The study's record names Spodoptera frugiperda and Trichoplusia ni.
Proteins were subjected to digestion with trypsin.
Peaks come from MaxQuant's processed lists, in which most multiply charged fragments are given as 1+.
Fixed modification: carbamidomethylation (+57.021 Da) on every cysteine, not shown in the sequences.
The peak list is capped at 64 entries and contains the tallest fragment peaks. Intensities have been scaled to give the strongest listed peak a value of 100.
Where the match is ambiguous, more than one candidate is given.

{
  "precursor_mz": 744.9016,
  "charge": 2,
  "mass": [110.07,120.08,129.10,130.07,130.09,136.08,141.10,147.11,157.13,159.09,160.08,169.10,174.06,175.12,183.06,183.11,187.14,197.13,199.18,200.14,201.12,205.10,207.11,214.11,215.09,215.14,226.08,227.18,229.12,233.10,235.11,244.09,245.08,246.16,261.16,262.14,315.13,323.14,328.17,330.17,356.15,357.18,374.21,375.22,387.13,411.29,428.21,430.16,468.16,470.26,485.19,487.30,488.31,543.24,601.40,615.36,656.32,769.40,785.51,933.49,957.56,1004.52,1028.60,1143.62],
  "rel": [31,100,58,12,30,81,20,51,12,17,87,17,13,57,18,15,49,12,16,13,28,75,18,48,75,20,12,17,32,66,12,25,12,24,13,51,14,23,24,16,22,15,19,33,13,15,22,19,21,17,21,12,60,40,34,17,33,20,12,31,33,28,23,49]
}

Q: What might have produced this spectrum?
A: MTIDAGDAIILIDK (very strong)

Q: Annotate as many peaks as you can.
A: 129.10: y1-18; 130.09: y1-17; 147.11: y1; 205.10: a2; 215.09: b2-18; 233.10: b2; 244.09: int DAG; 262.14: y2; 315.13: int AGDA; 328.17: b3-18; 330.17: int TID; 357.18: int IDAG; 375.22: y3; 411.29: int AIIL; 488.31: y4; 601.40: y5; 785.51: y7; 957.56: y9; 1028.60: y10; 1143.62: y11